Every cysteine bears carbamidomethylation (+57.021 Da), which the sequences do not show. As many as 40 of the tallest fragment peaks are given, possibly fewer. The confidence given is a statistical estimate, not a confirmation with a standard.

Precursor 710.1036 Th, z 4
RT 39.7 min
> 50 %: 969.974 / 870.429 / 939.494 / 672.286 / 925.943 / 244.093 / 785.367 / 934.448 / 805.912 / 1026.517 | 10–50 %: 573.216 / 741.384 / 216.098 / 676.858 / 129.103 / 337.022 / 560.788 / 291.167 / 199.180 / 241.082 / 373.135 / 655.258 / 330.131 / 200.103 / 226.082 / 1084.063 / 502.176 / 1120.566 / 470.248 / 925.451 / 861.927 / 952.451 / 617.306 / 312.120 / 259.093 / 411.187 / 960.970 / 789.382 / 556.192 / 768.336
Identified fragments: 291.167: y3+, 939.494: y9+, 470.248: y9++, 676.858: y13++, 741.384: y14++, 805.912: y15++, 870.429: y16++, 934.448: y17++, 969.974: y18++, 1026.517: y19++, 244.093: b2+, 373.135: b3+, 502.176: b4+, 573.216: b5+, 672.286: b6+, 785.367: b7+, 129.103: y1-H2O+, 861.927: y16-NH3++, 925.451: y17-H2O++, 925.943: y17-NH3++, 960.970: y18-H2O++, 226.082: b2-H2O+, 556.192: b5-NH3+, 655.258: b6-NH3+, 768.336: b7-NH3+, 952.451: b9-NH3+, 216.098: a2+, 200.103: int AQ, 241.082: int EE-H2O, 259.093: int EE, 312.120: int EEA-H2O, 330.131: int EEA
Candidate peptides:
  NEEEAVILAQEEEGVEKPAETHLSGK isolated at M+1 (good)
Mods: none
Monoisotopic mass: 2835.3774 Da
Share of listed intensity explained: 87%
Source protein: DDRGK domain-containing protein 1 (DDRGK1, Q96HY6)
Species: Homo sapiens

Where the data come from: The biological material was derived from Homo sapiens. Fragmentation technique: HCD.